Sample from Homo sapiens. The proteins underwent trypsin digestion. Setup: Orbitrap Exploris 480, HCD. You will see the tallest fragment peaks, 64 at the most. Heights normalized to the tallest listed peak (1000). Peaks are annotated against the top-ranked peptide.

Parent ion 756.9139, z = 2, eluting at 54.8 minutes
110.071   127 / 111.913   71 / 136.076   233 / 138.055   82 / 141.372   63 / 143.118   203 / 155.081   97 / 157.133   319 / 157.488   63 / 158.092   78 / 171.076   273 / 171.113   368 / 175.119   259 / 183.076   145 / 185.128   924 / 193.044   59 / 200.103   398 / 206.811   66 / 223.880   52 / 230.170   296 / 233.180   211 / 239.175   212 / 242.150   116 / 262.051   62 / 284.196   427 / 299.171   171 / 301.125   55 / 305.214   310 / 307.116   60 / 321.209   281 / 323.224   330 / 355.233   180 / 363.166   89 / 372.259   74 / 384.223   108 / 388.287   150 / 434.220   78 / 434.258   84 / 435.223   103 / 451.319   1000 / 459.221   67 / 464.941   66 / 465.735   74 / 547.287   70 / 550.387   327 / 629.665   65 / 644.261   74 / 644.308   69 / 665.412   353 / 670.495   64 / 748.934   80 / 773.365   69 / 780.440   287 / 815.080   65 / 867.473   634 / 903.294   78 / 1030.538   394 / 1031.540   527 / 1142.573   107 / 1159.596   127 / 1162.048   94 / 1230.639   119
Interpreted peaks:
imm(Y) 136.076
internal AV-CO 143.118
a2 157.133
internal AV 171.113
b2 185.128
internal AQ 200.103
internal AVA 242.150
b3 284.196
internal VAQ 299.171
tag ion 305.214
b4 355.233
internal AQY 363.166
y1 451.319
y2 550.387
y3 665.412
y4 780.440
y5 867.473
y6 1030.538
Potential peptides:
* IAVAQYSDDVK(tmtpro), very strong, 99%
Matched intensity: 56% | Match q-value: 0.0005 | Organism: Homo sapiens | Observed mass: 1511.813 Da